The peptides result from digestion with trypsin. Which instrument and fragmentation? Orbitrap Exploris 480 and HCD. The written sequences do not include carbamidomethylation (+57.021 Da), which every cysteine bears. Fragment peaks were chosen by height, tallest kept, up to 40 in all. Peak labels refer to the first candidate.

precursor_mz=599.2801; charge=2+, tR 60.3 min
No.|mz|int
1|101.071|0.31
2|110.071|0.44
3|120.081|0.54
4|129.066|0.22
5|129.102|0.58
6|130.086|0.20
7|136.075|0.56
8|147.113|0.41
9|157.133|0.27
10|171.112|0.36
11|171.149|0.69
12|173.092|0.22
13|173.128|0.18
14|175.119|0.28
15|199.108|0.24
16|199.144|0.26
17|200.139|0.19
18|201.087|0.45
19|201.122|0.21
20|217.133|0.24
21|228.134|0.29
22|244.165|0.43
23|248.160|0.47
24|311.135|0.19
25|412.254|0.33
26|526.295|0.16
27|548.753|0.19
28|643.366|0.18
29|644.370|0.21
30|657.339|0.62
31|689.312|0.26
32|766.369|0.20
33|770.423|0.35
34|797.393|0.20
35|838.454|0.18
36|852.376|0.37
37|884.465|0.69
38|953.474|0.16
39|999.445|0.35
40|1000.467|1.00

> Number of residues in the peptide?
Its length is 9 residues.

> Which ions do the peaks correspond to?
y1 (147.113) | y2 (248.160) | y5 (689.312) | y6 (852.376) | y7 (999.445) | y8++ (548.753) | b2 (199.108) | y1-H2O (129.102) | y1-NH3 (130.086) | a2 (171.112) | F immonium (120.081) | Y immonium (136.075)

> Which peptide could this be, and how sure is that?
TPFYYYDTK - 0.90
Likely interfering peptide: EAINIMNPAPK, 2+, precursor 599.32. Ions: b2 (201.087) | y2 (244.165) | y4 (412.254) | y5 (526.295) | y6 (657.339) | y7 (770.423) | y8 (884.465)